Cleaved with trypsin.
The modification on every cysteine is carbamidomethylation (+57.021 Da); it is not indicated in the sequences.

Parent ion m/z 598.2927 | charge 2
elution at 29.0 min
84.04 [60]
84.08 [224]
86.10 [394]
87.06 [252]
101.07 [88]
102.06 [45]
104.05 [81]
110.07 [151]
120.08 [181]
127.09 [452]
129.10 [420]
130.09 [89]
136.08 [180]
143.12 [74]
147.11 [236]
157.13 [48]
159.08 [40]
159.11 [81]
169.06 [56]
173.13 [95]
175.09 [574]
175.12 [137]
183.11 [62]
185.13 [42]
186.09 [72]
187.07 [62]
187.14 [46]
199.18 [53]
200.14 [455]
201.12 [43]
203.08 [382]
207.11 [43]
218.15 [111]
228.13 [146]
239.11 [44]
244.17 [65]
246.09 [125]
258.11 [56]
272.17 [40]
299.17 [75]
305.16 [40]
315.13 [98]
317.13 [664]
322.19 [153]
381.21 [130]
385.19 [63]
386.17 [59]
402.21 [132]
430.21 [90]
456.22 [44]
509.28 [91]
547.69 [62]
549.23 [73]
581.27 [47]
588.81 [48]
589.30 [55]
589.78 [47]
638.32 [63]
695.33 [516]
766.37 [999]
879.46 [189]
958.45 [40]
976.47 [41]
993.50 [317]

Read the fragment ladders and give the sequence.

The uncharged mass of the precursor at m/z 598.2927 (2+) is 1194.571 Da.

y series from the C-terminal end, starting value H2O + H+ (19.018):
y1 147.11: +128.09 = K
y2 218.15: +71.04 = A
y3 381.21: +163.06 = Y
y4 509.28: +128.07 = Q
y5 638.32: +129.04 = E
y6 695.33: +57.01 = G
y7 766.37: +71.04 = A
y8 879.46: +113.09 = L/I
y9 993.50: +114.04 = N
Gap from the last y ion to MH+: 202.08 = a gap, perhaps A + M, or D + S, or T + T

We read the b series from the N-terminus, starting from a proton (1.007):
b2 203.08: +202.07 = a gap, perhaps A + M, or D + S
b3 317.13: +114.05 = N
b4 430.21: +113.08 = L/I

So far the sequence reads [202.07 Da]NLAGEQYAK, with masses in place of the unread parts. Leu and Ile weigh the same, so both are written L.

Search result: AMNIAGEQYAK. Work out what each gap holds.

202.07 Da is AM, whose residues add up to 202.078.
Its calculated mass is 1194.570 Da, and the precursor gives 1194.571.

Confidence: 0.99
Fragment assignments:
84.04,Imm-E-H2O
84.08,Imm-K-NH3
86.10,Imm-L/I
87.06,Imm-N
101.07,Imm-Q
102.06,Imm-E
104.05,Imm-M
129.10,y1-H2O
130.09,y1-NH3
136.08,Imm-Y
147.11,y1
157.13,internal IA-CO
159.08,internal GE-CO
169.06,internal GE-H2O
175.09,a2
185.13,internal IA
187.07,internal GE
200.14,y2-H2O
201.12,y2-NH3
203.08,b2
218.15,y2
228.13,internal NI
246.09,internal MN
258.11,internal EQ
299.17,internal NIA
315.13,internal GEQ
317.13,b3
381.21,y3
386.17,internal AGEQ
402.21,a4
430.21,b4
509.28,y4
589.78,precursor-NH3++
638.32,y5
695.33,y6
766.37,y7
879.46,y8
976.47,y9-NH3
993.50,y9